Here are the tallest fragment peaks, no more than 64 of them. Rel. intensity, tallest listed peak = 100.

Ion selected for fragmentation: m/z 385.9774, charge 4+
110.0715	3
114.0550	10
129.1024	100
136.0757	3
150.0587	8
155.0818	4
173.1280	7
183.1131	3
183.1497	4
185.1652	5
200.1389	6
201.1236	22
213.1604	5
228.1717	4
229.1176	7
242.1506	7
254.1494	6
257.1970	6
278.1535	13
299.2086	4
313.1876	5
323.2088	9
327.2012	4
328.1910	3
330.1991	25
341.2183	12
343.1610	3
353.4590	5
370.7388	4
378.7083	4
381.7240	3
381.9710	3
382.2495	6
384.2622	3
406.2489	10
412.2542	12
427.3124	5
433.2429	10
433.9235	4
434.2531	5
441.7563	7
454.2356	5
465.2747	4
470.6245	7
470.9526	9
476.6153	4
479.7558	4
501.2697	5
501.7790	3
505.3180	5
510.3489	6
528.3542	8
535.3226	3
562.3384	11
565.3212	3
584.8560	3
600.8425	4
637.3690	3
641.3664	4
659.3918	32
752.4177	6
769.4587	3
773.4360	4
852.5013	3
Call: [Acetyl]-AKVAKDLNPGVKKM, 99%
Chemical formula: C68H121N19O19S; Theoretical neutral mass: 1539.8807 Da; Share of listed intensity explained: 55%; Backbone bonds with an ion: 13 of 13; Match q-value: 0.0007; From protein: LIM and cysteine-rich domains protein 1 (LMCD1, Q9NZU5); Organism: Homo sapiens; Precursor neutral mass: 1539.880 Da; Order not fixed by the main ion series: none
Assignments: 114.0550 (b1), 150.0587 (y1), 155.0818 (internal-PG), 200.1389 (internal-AK), 201.1236 (internal-DL-CO), 228.1717 (internal-KV), 229.1176 (internal-DL), 242.1506 (b2), 254.1494 (internal-PGV), 257.1970 (internal-KK), 278.1535 (y2), 299.2086 (internal-KVA), 323.2088 (b3-H2O), 328.1910 (b6 2+), 330.1991 (y6 2+), 341.2183 (b3), 343.1610 (internal-DLN), 378.7083 (y7-NH3 2+), 381.7240 (precursor-NH3 4+), 381.9710 (precursor-NH3 4+ M+1), 384.2622 (a4), 406.2489 (y3), 412.2542 (b4), 433.2429 (b8-NH3 2+), 433.9235 (y12 3+), 441.7563 (b8 2+), 476.6153 (y13 3+), 501.2697 (y9 2+), 505.3180 (y4), 562.3384 (y5), 565.3212 (y10 2+), 600.8425 (y11 2+), 637.3690 (b6-H2O), 641.3664 (y12-H2O 2+), 659.3918 (y6), 773.4360 (y7)

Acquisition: Organisms in this study: Escherichia coli and Homo sapiens. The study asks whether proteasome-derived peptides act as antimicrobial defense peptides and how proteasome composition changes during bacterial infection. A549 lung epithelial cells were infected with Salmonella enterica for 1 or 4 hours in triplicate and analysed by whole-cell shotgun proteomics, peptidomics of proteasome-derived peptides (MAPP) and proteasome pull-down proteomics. Sample details: strain: A549; material: cells. Sample preparation did not include digestion with a protease. Fragment spectra were generated by HCD and measured on Orbitrap Exploris 480.